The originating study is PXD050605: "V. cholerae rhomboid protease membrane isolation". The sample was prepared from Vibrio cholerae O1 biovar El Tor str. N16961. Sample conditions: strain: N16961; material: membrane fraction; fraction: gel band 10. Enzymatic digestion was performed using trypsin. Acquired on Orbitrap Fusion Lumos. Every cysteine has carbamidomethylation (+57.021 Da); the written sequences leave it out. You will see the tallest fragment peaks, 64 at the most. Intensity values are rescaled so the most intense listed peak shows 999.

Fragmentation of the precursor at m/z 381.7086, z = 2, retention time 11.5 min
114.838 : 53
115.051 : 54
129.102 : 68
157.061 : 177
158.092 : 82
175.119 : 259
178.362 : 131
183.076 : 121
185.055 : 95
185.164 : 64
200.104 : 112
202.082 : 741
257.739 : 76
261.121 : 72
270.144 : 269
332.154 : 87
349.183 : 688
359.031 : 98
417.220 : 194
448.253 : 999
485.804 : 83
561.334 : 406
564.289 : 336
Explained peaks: 175.119 = y1, 349.183 = y3, 448.253 = y4, 561.334 = y5, 202.082 = b2, 158.092 = y1-NH3, 332.154 = y3-NH3, 185.055 = b2-NH3
What it could be:
  SNIVSSR (very high, 98%)
PTMs: none; Molecular formula: C30H55N11O12; Monoisotopic mass: 761.4032 Da; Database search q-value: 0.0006; Protein: Acetyl-coenzyme A carboxylase carboxyl transferase subunit beta (accD, Q9KTA3); Protein's organism: Vibrio cholerae; Residues whose order the peaks leave open: S1-N2